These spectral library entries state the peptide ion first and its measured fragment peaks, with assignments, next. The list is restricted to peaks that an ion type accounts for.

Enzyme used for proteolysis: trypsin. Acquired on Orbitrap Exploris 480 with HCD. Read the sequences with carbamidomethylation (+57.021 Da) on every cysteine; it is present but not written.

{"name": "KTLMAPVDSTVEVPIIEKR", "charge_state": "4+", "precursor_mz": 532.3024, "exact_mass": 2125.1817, "peakList": {"175.118": [31, "y1"],"321.688": [11, "b6++"],"378.242": [37, "y6++"],"427.775": [11, "y7++"],"432.261": [18, "y3"],"474.274": [14, "b4"],"545.314": [74, "b5"],"755.477": [100, "y6"],"854.548": [15, "y7"],"983.586": [25, "y8"],"1082.658": [11, "y9"]}}
ID confidence: 99%